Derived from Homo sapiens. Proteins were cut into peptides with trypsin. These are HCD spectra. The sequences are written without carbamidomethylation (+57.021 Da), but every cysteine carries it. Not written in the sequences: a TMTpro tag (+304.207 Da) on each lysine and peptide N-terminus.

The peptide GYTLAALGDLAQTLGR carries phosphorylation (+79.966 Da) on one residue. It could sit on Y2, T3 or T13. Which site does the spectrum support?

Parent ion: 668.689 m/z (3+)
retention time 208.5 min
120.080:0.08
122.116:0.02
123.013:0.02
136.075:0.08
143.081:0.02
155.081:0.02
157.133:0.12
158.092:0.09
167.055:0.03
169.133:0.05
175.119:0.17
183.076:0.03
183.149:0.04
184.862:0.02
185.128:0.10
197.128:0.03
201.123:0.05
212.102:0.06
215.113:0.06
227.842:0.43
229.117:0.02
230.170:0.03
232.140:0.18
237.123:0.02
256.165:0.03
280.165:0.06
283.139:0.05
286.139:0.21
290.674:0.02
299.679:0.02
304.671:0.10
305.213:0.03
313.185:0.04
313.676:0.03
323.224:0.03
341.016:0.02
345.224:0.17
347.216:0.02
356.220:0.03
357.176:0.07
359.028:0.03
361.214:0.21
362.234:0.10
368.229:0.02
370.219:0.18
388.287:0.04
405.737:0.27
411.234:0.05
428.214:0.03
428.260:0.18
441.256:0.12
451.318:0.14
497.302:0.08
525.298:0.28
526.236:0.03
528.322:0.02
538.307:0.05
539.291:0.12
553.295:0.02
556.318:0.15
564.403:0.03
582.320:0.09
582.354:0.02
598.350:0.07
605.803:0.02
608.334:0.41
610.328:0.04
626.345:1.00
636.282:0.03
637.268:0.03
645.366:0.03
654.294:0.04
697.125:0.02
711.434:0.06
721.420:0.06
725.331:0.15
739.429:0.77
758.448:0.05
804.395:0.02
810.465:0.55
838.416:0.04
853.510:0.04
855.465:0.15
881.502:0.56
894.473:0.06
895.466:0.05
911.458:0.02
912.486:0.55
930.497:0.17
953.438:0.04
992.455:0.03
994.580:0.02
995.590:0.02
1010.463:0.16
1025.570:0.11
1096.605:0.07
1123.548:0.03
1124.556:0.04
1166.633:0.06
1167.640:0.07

ion(s): b(3) at 626.345, b(4) at 739.429 and b(6) at 881.502 | fits: T13 | does not fit: T3. Checked against b(3) at 626.345, b(4) at 739.429 and b(6) at 881.502: T13 fits, no fit for Y2. The modification lies on T13, hence GYTLAALGDLAQT(ph)LGR.

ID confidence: 0.99
Fragment annotation: 626.35 [b(3)], 739.43 [b(4)], 881.50 [b(6)], 810.47 [b(5)], 912.49 [y(9)-H3PO4], 608.33 [b(3)-H2O], 525.30 [b(2)], 286.14 [internal-LGD], 428.26 [y(4)-H3PO4], 232.14 [y(2)], 345.22 [y(3)], 175.12 [y(1)], 1010.46 [y(9)], 725.33 [y(6)], 556.32 [y(5)-H3PO4], 855.47 [y(8)-H3PO4], 157.13 [internal-LA-CO], 1025.57 [y(10)-H3PO4], 185.13 [internal-LA], 362.23 [b(1)], 158.09 [y(1)-NH3], 497.30 [a(2)], 136.08 [immonium Y], 598.35 [a(3)], 1167.64 [y(12)-H3PO4], 357.18 [internal-ALGD], 1096.61 [y(11)-H3PO4], 721.42 [b(4)-H2O], 215.11 [y(2)-NH3], 1166.63 [b(9)], 711.43 [a(4)], 201.12 [internal-DL-CO], 838.42 [y(7)], 654.29 [y(5)], 313.19 [internal-LAQ], 953.44 [y(8)], 1124.56 [y(10) iso1], 853.51 [a(6)], 256.17 [internal-LAA], 1123.55 [y(10)], 992.46 [y(9)-H2O], 428.21 [internal-DLAQ], 305.21 [tag ion], 636.28 [y(5)-H2O], 637.27 [y(5)-NH3], 526.24 [y(4)], 143.08 [internal-AA], 229.12 [internal-DL], 995.59 [b(7) iso1], 994.58 [b(7)]